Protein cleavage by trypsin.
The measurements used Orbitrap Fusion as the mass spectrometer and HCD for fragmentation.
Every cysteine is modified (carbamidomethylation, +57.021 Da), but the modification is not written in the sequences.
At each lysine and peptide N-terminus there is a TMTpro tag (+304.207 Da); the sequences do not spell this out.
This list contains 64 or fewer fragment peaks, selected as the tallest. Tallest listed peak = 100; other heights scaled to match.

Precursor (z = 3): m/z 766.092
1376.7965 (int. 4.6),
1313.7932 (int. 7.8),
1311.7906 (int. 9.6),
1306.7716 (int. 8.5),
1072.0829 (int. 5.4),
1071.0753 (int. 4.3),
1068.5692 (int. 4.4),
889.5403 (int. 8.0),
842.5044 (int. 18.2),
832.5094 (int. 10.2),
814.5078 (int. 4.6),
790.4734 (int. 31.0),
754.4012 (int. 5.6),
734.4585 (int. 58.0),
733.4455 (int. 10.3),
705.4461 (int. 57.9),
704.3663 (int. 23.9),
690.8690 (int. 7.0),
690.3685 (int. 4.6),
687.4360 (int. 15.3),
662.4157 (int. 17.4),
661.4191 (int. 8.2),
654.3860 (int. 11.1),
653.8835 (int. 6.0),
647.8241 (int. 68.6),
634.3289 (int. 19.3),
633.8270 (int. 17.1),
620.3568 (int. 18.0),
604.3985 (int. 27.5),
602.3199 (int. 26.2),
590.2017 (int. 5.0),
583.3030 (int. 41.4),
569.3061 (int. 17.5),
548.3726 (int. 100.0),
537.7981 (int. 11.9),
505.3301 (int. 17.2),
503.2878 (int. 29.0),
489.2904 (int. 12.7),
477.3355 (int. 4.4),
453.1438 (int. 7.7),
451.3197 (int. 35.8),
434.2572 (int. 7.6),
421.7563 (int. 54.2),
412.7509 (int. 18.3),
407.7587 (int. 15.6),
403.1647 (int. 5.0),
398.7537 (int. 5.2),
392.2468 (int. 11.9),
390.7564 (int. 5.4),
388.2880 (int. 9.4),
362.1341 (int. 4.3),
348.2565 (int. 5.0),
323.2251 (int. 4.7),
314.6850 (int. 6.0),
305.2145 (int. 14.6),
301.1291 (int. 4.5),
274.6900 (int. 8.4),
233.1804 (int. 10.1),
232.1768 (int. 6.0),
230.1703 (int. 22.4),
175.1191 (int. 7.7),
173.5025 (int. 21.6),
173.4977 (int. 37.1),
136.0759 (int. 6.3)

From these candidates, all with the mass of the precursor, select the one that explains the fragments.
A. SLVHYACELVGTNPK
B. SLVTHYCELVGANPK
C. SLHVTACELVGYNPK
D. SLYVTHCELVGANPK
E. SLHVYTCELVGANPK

B

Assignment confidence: secure
Marked peaks: y1 451.3197, y2 548.3726, y2(2+) 274.6900, y3 662.4157, y4 733.4455, y5 790.4734, y6 889.5403, b1 392.2468, b2 505.3301, b3 604.3985, b4 705.4461, b5 842.5044, b5(2+) 421.7563, b6(2+) 503.2878, b7(2+) 583.3030, b8(2+) 647.8241, b9(2+) 704.3663, b4-H2O 687.4360, b5-H2O(2+) 412.7509, a2 477.3355, a5 814.5078, HY internal 301.1291, CEL internal 403.1647, YCE internal 453.1438, HYCE internal 590.2017, Y immonium 136.0759, intact tag 305.2145